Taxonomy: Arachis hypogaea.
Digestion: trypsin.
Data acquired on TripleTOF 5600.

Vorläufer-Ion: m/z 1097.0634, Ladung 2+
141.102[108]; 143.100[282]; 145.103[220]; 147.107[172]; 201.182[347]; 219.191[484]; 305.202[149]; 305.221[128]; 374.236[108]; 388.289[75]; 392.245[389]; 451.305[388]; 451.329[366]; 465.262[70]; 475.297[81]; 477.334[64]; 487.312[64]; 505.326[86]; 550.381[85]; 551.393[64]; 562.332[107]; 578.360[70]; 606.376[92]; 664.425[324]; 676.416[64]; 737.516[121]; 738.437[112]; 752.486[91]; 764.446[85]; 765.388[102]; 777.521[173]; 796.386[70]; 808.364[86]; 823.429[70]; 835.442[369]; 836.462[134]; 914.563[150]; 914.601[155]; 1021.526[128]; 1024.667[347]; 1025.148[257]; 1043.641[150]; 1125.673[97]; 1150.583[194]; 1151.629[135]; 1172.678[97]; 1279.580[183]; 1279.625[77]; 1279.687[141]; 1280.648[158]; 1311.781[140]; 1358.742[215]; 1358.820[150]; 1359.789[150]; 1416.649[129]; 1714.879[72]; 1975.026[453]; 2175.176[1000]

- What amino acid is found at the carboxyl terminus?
  K, lysine.

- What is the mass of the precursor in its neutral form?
  2192.112 Da, where the mass equals 2 times (m/z − 1.00728).

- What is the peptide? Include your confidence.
  [+304.2054]-SLTNDWEEHLNVK[+304.2054]
Match confidence: 0.99
Alternative assignments: none found

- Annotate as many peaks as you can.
  392.245: b1
477.334: a2
487.312: b2-H2O
505.326: b2
550.381: y2
606.376: b3
664.425: y3
765.388: b10++
777.521: y4
835.442: b5
914.563: y5
1021.526: b6
1150.583: b7
1172.678: y7
1279.625: b8
1358.742: y8
1416.649: b9

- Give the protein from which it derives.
  Histidine kinase/HSP90-like ATPase domain-containing protein (Ahy_A07g031110, A0A445C2X2), residues 286 to 298 (shared; other genes: 1).

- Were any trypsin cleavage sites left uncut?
  Missed cleavages: none.

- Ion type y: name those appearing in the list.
  y2, y3, y4, y5, y7 and y8.